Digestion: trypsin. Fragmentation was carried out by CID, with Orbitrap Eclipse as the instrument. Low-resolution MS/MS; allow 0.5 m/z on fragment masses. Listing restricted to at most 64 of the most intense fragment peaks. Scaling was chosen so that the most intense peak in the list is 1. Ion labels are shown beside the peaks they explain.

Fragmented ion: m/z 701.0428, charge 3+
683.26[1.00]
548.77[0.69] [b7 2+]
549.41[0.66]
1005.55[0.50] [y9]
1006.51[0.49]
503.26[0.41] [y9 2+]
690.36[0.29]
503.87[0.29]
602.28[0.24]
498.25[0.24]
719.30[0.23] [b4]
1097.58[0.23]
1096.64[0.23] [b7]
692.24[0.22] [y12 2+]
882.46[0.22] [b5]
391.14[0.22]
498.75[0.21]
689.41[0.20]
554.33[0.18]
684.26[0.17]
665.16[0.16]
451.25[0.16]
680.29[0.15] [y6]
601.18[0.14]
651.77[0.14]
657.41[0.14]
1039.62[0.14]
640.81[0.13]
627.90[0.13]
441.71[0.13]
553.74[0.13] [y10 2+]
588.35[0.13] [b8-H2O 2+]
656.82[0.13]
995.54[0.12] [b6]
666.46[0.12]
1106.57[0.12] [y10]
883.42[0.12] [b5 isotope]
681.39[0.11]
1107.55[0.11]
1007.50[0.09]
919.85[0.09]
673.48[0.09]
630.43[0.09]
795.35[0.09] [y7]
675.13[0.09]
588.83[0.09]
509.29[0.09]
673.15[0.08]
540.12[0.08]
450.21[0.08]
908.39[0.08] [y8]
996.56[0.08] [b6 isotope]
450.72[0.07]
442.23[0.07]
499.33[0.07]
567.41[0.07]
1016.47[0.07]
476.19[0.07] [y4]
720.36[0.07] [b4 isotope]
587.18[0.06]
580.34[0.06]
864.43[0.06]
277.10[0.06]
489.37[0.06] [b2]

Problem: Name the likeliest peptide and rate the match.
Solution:
  [+304.2071]-ALTEYLTPLDGFTEAR (0.99)